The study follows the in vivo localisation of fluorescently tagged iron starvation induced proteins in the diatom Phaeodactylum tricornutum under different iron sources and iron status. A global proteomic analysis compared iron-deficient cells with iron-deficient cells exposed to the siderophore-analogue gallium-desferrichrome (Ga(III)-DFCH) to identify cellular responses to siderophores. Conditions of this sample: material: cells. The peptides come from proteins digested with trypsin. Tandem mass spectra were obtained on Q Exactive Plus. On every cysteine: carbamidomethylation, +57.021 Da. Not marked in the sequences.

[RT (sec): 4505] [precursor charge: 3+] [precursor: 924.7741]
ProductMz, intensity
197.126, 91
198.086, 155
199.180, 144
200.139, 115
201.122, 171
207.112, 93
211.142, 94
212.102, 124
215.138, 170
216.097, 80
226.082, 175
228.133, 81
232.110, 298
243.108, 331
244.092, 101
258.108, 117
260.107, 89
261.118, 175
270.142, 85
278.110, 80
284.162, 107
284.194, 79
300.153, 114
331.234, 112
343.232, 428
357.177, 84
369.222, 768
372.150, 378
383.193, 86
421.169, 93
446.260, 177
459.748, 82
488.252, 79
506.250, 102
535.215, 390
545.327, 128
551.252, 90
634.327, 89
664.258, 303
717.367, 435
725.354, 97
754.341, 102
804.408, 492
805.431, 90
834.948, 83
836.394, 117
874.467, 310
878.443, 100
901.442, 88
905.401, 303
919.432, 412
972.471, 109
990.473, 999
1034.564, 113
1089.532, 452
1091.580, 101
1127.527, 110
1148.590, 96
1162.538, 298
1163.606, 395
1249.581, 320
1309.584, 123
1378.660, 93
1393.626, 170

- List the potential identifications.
  [+42.0106]-SNQYEQLKEFTICVADSGDVDAIK (prob. 0.99)

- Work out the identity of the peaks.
  990.473 is y10; 804.408 is y8; 1089.532 is y11; 717.367 is y7; 919.432 is y9; 535.215 is b4; 372.150 is b3; 243.108 is int NQ; 1249.581 is y12; 664.258 is b5; 905.401 is b7; 1162.538 is b9; 232.110 is int CV-28; 446.260 is y4; 226.082 is b2-18; 215.138 is int TI; 1393.626 is b11-17; 545.327 is y5; 1309.584 is b10; 258.108 is int EQ; 300.153 is int DAI; 331.234 is y3; 972.471 is y10-18; 244.092 is b2; 421.169 is int QYE; 197.126 is int TI-18; 260.107 is int CV; 216.097 is a2

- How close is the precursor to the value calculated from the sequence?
  Theory gives m/z 924.7726; the error is then +1.6 ppm.